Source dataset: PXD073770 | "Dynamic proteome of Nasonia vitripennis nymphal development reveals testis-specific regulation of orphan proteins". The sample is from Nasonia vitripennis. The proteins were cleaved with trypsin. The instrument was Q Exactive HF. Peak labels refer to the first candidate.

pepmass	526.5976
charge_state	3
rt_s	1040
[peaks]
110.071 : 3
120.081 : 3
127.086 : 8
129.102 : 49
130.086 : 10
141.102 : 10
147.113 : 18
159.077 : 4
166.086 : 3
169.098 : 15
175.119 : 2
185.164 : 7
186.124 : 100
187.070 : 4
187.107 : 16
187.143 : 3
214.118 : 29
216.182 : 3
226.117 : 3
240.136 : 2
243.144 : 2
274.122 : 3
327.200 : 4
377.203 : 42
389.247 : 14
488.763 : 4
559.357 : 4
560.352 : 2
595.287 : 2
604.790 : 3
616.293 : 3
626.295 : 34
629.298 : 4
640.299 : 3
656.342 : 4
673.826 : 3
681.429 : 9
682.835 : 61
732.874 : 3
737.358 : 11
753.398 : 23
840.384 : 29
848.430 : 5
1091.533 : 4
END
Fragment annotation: 147.113 y1 +K, 389.247 y4 +GGK, 559.357 y6 +GI, 848.430 y8 +C(cam)E, 488.763 y9²⁺ +K, 1091.533 y10 +D, 626.295 y11²⁺ +C(cam), 682.835 y12²⁺ +I, 214.118 b2 +NV, 327.200 b3 +I, 129.102 y1-H2O, 130.086 y1-NH3, 673.826 y12-H2O²⁺, 186.124 a2, 159.077 internal EG-CO, 187.070 internal EG, 243.144 internal GGK, 274.122 internal IC(cam)
Hits:
1) NVIC(cam)DKC(cam)EGIGGKK - 99%
Modifications: carbamidomethylation on C4 and carbamidomethylation on C7
Molecular formula: C64H112N20O22S2
Monoisotopic mass: 1576.7701 Da
Share of listed intensity explained: 62%
Bond coverage: 8 of 13
Order not fixed by the main ion series: N1-V2, C7-E8, G9-I10, G11-K13